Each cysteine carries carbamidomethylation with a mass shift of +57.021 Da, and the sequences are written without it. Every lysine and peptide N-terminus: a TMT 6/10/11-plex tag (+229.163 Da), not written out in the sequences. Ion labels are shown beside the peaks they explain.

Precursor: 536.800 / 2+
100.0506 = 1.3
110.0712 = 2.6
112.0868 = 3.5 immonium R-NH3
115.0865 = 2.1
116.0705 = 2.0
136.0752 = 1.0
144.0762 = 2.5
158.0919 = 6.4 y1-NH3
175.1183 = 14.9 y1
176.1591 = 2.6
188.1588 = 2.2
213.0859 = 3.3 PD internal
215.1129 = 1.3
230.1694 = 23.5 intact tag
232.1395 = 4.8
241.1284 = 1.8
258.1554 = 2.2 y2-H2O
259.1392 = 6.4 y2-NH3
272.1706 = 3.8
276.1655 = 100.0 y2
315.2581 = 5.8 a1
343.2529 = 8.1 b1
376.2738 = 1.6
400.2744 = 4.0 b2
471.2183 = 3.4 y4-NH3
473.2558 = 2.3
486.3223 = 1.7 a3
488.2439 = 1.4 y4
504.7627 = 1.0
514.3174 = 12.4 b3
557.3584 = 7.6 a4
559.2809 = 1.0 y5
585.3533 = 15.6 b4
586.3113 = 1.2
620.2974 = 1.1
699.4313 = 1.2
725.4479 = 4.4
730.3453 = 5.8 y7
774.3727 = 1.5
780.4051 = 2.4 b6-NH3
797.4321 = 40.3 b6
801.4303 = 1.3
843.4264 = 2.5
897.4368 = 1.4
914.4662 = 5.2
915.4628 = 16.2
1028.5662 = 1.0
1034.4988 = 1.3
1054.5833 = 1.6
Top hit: LGNAPDTR
P(correct): 0.99
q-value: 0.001; Protein: RRM domain-containing protein (NEMVEDRAFT_v1g245421, A7SI29); Position in protein: 50-57; Protein's organism: Nematostella vectensis; Precursor neutral mass: 1071.585 Da

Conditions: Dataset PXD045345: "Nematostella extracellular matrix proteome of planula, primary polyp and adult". The specimen is from Nematostella vectensis. Experimental condition: material: decellularized mesoglea (extracellular matrix). The sample was digested using trypsin. Instrument used: Q Exactive.